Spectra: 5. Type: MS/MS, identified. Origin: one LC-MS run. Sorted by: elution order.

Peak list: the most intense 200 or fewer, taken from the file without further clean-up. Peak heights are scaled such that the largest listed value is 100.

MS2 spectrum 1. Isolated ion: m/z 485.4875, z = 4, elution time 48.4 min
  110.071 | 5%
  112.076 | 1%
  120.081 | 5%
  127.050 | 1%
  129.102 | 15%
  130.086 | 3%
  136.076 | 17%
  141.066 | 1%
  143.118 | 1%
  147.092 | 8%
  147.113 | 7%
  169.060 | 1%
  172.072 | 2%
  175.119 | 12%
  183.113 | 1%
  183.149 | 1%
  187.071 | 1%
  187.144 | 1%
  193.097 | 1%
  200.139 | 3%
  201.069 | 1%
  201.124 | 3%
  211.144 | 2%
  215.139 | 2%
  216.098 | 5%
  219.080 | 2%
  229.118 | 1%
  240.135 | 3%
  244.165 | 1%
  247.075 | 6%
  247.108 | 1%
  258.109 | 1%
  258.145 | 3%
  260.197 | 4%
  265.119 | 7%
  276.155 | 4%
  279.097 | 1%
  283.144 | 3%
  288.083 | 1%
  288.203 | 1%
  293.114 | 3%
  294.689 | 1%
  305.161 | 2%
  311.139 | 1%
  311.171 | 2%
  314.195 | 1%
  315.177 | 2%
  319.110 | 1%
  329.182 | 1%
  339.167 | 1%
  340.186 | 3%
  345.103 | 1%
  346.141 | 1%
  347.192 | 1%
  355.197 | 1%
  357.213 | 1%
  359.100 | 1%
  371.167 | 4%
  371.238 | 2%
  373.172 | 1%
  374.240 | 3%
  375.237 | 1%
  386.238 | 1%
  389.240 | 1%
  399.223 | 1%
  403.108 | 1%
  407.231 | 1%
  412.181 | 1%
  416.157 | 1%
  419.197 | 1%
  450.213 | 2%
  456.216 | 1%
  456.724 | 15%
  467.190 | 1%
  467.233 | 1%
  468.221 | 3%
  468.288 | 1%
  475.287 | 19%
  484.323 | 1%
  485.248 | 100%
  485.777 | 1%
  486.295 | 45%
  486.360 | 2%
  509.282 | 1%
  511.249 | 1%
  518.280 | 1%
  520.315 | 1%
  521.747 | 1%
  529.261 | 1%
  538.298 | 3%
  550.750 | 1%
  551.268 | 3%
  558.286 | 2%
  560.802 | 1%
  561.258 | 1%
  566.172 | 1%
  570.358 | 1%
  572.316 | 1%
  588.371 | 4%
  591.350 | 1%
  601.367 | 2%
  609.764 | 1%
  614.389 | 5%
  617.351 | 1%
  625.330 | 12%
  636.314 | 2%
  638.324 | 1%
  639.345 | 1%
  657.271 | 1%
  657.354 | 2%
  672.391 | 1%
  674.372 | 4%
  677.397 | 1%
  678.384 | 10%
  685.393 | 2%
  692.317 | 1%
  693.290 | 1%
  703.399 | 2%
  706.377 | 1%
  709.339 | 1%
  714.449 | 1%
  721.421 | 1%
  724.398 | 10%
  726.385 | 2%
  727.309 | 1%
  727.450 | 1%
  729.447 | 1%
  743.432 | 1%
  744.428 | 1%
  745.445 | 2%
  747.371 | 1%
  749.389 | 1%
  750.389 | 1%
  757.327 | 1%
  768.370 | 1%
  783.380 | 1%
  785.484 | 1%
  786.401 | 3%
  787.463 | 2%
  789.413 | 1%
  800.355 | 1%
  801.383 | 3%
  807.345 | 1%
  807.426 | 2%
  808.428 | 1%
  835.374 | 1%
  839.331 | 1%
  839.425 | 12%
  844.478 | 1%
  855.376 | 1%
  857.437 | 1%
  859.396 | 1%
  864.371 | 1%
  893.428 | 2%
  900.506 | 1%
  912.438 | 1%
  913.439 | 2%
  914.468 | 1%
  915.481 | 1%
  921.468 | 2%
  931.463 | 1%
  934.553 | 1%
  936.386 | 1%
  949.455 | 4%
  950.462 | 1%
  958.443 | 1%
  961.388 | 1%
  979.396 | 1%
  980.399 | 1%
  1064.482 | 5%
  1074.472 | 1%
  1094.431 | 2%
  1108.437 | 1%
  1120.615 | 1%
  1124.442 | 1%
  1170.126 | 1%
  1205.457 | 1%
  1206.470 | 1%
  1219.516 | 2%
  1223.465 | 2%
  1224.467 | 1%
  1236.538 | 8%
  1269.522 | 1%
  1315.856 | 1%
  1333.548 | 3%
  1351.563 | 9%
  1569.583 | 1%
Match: KEDGKVEYDGDDLTNLK (near certain, 99%)
Calculated mass: 1937.9218 Da
Precursor error: -0.5 ppm
Precursor neutral mass: 1937.921 Da
Stretches of unproven order: K1-E2, G4-K5
Annotation:
129.102  y1-H2O
130.086  y1-NH3
136.076  Imm-Y
147.113  y1
240.135  b2-H2O
258.145  b2
260.197  y2
288.083  int(DGD)
294.689  y5²⁺
329.182  b6²⁺
357.213  y3-NH3
373.172  b3
374.240  y3
403.108  int(DGDD)
412.181  b4-H2O
475.287  y4
558.286  b5
561.258  b10²⁺
570.358  y5-H2O
588.371  y5
609.764  b11-H2O²⁺
639.345  b6-H2O
657.354  b6
685.393  y6-H2O
703.399  y6
786.401  b7
857.437  y8-H2O
921.468  a8
949.455  b8
950.462  b8+i
1064.482  b9
1219.516  b11-NH3
1236.538  b11
1333.548  b12-H2O
1351.563  b12
Further peaks fit a co-eluting peptide: YESAIM[+15.9949]IK [z=2] - b2 293.114, y3 407.231, y4 520.315, y5 591.350, y6 678.384, y7 807.426

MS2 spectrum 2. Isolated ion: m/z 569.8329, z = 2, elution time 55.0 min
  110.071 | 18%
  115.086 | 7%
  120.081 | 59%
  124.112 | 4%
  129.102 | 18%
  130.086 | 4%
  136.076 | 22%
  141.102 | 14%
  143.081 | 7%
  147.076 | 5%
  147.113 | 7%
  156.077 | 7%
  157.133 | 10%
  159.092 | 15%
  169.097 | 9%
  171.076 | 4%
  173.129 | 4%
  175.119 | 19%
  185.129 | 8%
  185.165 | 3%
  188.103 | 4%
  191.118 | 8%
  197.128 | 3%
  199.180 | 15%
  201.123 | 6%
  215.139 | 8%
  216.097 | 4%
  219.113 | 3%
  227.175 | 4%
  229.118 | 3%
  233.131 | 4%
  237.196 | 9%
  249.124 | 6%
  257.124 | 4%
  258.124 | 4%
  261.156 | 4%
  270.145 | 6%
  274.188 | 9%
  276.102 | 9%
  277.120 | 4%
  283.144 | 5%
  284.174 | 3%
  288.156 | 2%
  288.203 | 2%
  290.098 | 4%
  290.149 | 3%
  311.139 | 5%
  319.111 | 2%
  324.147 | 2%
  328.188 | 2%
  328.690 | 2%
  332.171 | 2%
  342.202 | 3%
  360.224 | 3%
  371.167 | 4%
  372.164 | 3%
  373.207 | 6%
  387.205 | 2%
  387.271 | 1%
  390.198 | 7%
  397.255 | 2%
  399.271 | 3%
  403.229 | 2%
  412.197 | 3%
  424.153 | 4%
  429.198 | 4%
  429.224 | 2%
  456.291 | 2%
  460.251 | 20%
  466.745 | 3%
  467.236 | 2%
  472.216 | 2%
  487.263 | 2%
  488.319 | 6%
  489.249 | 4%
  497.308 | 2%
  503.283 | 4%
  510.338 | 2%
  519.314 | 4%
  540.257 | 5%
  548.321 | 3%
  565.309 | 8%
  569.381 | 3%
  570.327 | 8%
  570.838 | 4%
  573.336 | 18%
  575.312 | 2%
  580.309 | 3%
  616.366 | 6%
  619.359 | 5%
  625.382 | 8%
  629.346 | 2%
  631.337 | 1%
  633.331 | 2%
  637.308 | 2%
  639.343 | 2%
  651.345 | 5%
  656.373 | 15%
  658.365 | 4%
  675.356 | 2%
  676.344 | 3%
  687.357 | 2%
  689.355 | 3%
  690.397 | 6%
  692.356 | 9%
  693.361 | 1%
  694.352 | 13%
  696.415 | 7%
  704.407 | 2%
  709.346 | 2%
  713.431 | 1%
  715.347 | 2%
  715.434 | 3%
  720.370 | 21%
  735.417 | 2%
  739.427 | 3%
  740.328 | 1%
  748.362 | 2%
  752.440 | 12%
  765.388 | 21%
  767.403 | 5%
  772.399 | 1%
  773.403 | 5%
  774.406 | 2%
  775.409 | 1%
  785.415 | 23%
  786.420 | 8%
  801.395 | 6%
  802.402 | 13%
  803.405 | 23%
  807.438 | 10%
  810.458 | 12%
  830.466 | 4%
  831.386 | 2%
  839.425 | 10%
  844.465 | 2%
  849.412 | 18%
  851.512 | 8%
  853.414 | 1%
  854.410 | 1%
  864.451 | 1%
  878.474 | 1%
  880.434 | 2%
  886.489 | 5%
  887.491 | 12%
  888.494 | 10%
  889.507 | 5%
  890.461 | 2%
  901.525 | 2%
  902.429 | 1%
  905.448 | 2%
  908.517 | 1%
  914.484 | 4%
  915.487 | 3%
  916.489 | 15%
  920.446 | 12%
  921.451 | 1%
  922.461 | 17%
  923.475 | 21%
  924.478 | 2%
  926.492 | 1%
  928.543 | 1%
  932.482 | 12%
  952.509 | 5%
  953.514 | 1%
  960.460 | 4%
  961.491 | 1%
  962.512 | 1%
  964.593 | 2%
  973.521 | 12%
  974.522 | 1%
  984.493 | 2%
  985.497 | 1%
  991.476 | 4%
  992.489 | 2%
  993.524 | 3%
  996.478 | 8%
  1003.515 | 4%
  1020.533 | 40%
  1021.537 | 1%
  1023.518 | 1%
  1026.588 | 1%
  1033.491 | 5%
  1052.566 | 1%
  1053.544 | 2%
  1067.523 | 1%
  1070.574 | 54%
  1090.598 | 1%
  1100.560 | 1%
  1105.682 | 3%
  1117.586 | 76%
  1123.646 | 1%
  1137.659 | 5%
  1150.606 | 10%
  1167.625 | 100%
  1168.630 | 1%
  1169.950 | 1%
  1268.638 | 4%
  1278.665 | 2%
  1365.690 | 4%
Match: SSLVNQILHK (very likely, 90%)
Calculated mass: 1137.6506 Da
Precursor error: +0.6 ppm
Precursor neutral mass: 1137.651 Da
Stretches of unproven order: N5-Q6
Annotation:
110.071  Imm-H
129.102  y1-H2O
130.086  y1-NH3
147.076  a2
147.113  y1
270.145  b3-H2O
284.174  y2
288.156  b3
397.255  y3
510.338  y4
735.417  y6-NH3
752.440  y6
851.512  y7
964.593  y8

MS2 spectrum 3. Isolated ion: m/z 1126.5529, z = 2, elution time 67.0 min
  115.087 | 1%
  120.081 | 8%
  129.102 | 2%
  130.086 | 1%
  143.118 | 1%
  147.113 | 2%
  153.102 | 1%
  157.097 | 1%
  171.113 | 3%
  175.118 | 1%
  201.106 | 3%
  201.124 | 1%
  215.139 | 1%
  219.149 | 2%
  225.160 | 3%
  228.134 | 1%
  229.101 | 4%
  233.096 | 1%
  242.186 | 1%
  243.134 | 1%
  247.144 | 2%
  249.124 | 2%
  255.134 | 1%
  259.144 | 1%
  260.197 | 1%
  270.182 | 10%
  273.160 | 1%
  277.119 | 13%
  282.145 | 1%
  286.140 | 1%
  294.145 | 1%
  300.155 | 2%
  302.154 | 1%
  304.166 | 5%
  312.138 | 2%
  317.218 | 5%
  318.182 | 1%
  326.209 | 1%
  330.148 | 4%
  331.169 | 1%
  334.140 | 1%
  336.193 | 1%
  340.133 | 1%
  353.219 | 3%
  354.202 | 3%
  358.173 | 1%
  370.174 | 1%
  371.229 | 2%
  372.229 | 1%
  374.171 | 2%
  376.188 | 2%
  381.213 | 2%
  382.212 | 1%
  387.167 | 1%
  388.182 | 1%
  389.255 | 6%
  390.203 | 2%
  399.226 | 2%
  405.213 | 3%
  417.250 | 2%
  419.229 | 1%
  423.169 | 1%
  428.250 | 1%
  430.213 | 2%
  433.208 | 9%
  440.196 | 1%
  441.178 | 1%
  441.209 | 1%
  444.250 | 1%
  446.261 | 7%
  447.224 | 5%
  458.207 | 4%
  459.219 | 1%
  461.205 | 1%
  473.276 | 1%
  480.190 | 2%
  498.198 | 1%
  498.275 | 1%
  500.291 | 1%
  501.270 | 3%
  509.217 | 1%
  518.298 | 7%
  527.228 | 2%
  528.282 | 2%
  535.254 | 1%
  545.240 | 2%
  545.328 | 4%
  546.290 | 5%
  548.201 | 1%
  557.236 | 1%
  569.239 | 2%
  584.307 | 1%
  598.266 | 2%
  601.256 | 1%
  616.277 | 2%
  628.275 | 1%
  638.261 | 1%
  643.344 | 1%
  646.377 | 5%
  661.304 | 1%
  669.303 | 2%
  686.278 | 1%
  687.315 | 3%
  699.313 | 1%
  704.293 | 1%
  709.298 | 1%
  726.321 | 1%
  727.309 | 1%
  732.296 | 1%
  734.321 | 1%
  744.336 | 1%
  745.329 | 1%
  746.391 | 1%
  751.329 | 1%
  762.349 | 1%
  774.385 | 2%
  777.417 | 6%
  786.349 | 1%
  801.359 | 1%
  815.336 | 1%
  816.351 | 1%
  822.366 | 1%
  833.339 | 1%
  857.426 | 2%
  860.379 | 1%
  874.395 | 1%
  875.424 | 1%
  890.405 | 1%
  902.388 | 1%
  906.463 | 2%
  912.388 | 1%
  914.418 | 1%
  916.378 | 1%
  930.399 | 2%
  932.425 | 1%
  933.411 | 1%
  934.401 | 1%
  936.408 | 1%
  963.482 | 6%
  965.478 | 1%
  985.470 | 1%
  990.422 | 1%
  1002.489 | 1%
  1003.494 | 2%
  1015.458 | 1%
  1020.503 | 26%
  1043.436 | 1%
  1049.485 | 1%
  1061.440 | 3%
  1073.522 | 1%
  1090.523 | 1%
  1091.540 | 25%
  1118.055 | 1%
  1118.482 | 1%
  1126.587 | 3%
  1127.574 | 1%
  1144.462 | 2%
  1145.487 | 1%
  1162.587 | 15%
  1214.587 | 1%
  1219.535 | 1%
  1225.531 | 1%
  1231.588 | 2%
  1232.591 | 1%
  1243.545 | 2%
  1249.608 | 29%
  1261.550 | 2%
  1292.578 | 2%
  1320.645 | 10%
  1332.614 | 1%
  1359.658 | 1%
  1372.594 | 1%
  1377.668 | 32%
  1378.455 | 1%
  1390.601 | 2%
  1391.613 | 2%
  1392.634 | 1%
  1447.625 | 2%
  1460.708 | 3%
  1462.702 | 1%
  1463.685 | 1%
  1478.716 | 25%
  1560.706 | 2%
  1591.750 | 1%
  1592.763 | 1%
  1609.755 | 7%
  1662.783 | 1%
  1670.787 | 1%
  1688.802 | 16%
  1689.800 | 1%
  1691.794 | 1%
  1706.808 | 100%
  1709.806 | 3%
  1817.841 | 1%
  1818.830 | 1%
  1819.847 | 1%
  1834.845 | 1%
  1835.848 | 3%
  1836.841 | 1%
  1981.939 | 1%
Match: IGVFEPMTGASAAGGEMTVEGIK (near certain, 99%)
Calculated mass: 2251.0865 Da
Precursor error: +2.1 ppm
Precursor neutral mass: 2251.091 Da
Stretches of unproven order: I1-G2
Annotation:
120.081  Imm-F
129.102  y1-H2O
130.086  y1-NH3
143.118  a2
147.113  y1
153.102  b2-H2O
157.097  int(GV)
171.113  b2
201.106  int(PM-CO)
201.124  int(TV)
219.149  int(VF-CO)
229.101  int(PM)
233.096  int(MT)
242.186  a3
247.144  int(VF)
249.124  int(FE-CO)
260.197  y2
270.182  b3
277.119  int(FE)
282.145  int(EGI-H2O)
286.140  int(VEG)
300.155  int(EGI)
304.166  int(GVF)
312.138  int(PMT-H2O)
317.218  y3
330.148  int(PMT)
358.173  int(VFE-H2O)
374.171  int(FEP)
376.188  int(VFE)
387.167  int(PMTG)
389.255  a4
399.226  int(VEGI)
417.250  b4
428.250  y4-H2O
433.208  int(GVFE)
446.261  y4
458.207  int(PMTGA)
461.205  int(EMTV)
518.298  a5
528.282  b5-H2O
545.240  int(PMTGAS)
545.328  y5
546.290  b5
643.344  b6
646.377  y6
746.391  a7
774.385  b7
777.417  y7
857.426  b8-H2O
906.463  y8
963.482  y9
1002.489  y10-H2O
1003.494  b10
1020.503  y10
1073.522  y11-H2O
1090.523  b11
1091.540  y11
1162.587  y12
1214.587  b13-H2O
1231.588  y13-H2O
1232.591  y13-H2O+i
1249.608  y13
1320.645  y14
1359.658  y15-H2O
1377.668  y15
1460.708  y16-H2O
1478.716  y16
1591.750  y17-H2O
1592.763  y17-H2O+i
1609.755  y17
1688.802  y18-H2O
1689.800  y18-H2O+i
1706.808  y18
1817.841  y19-H2O
1818.830  y19-H2O+i
1819.847  y19-H2O+2i
1835.848  y19
1836.841  y19+i

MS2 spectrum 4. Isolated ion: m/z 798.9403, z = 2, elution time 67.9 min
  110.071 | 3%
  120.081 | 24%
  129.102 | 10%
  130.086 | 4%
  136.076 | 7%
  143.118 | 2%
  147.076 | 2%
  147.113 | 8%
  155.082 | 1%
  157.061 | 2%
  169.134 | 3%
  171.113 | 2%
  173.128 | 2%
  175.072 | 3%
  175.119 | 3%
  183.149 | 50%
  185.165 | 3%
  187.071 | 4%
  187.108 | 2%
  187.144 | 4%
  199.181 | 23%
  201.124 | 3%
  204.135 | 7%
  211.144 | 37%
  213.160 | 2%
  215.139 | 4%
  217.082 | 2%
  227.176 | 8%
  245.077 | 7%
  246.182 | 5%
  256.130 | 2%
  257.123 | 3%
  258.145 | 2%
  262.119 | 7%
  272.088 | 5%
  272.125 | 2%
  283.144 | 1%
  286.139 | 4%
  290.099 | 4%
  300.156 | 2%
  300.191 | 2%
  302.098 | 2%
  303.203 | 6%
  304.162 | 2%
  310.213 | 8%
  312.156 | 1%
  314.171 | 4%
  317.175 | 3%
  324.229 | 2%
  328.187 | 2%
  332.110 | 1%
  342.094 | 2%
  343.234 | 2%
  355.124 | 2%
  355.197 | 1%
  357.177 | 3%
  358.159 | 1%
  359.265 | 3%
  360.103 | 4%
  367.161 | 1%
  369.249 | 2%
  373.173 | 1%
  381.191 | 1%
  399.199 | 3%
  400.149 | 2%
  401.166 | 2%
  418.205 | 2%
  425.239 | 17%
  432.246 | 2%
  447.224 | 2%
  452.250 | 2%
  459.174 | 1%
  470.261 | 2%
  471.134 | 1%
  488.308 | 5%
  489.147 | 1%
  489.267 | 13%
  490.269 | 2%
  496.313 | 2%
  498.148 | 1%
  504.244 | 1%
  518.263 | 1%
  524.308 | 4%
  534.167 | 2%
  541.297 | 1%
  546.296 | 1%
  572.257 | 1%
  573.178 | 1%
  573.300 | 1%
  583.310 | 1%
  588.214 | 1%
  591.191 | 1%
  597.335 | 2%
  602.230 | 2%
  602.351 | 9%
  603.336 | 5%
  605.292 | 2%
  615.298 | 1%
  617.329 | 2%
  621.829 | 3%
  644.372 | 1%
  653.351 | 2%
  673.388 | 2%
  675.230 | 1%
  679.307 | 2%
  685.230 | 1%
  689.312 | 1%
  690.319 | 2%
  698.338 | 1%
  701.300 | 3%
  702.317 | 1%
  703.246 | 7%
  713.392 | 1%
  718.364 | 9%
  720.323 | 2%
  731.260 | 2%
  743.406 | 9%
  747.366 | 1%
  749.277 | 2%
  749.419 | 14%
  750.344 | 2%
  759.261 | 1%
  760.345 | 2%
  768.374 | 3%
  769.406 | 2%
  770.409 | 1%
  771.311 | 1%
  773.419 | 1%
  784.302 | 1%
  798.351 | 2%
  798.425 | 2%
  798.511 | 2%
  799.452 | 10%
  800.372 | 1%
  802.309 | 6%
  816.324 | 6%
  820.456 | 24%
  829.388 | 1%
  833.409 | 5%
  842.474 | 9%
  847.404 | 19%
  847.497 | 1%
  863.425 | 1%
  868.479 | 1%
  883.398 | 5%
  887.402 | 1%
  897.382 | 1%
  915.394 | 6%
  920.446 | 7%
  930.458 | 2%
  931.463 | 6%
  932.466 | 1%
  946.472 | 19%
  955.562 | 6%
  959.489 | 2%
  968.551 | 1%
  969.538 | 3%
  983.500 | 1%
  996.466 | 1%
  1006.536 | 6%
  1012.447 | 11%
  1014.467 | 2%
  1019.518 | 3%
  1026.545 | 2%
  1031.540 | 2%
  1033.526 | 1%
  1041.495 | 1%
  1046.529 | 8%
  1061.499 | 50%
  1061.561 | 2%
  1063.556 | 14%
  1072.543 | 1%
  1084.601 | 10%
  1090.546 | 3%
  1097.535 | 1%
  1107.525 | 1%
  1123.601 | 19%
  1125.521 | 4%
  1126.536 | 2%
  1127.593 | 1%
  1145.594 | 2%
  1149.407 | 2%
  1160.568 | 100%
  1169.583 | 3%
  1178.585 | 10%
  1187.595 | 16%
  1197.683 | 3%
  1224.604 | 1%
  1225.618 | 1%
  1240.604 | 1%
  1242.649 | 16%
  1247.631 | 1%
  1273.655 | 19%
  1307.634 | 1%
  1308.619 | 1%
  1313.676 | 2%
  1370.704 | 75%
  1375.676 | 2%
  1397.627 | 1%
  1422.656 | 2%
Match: IIPIVDVEDDEIVK (near certain, 99%)
Calculated mass: 1595.8658 Da
Precursor error: +0.2 ppm
Precursor neutral mass: 1595.866 Da
Stretches of unproven order: none
Annotation:
129.102  y1-H2O
130.086  y1-NH3
147.113  y1
199.181  a2
227.176  b2
246.182  y2
310.213  int(PIV)
314.171  int(VDV)
324.229  b3
328.187  int(IVD)
342.094  int(EDD-H2O)
358.159  int(DEI)
359.265  y3
360.103  int(EDD)
425.239  int(PIVD)
459.174  int(DVED)
488.308  y4
489.147  int(EDDE)
524.308  int(PIVDV)
603.336  y5
653.351  int(PIVDVE)
718.364  y6
829.388  y7-H2O
847.404  y7
946.472  y8
1061.499  y9
1160.568  y10
1273.655  y11
1370.704  y12
Further peaks fit a co-eluting peptide: GEVAPVSWELLGEGR [z=2] - y1 175.119, b2 187.071, b3 286.139, b4 357.177, y4 418.205, y6 644.372, y7 773.419, y8 959.489, y9 1046.529, y10 1145.594, y11 1242.649

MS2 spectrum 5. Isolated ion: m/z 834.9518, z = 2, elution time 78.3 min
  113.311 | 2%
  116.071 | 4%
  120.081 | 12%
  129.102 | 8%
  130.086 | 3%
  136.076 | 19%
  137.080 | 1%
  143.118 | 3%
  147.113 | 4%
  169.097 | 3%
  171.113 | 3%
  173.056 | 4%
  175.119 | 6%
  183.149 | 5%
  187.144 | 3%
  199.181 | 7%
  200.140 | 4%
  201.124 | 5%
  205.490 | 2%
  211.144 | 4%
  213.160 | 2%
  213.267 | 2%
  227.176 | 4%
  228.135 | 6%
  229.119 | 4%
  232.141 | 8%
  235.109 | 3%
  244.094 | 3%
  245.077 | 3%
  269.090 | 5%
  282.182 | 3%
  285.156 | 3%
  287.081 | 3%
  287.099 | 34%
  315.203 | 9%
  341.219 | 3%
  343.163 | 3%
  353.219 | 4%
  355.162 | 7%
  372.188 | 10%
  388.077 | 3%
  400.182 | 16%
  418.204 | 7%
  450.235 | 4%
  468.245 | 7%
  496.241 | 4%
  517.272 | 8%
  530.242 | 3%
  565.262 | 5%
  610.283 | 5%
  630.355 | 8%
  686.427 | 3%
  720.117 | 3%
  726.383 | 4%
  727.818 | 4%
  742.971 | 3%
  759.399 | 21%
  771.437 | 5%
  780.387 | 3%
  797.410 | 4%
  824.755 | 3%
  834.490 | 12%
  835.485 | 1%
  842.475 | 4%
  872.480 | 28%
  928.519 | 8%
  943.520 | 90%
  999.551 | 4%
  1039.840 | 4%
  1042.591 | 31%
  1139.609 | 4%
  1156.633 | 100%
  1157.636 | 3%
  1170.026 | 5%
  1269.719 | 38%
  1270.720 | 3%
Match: DGNLLNVAIELVGEGR (near certain, 99%)
Calculated mass: 1667.8842 Da
Precursor error: +2.9 ppm
Precursor neutral mass: 1667.889 Da
Stretches of unproven order: D1-G2, G13-E14
Annotation:
143.118  int(VA-CO)
171.113  int(VA)
173.056  b2
175.119  y1
199.181  int(LL-CO)
200.140  int(NL-CO)
213.160  int(LV)
227.176  int(LL)
228.135  int(NL)
232.141  y2
244.094  int(GEG)
269.090  b3-H2O
285.156  int(GNL)
287.099  b3
341.219  int(NLL)
343.163  int(VGEG)
372.188  a4
400.182  b4
418.204  y4
496.241  b5-NH3
517.272  y5
610.283  b6-NH3
630.355  y6
726.383  b7
759.399  y7
780.387  b8-NH3
797.410  b8
872.480  y8
943.520  y9
1042.591  y10
1139.609  y11-NH3
1156.633  y11
1157.636  y11+i
1269.719  y12
1270.720  y12+i

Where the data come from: Cleavage enzyme: trypsin. Spectra were acquired on Orbitrap Exploris 480.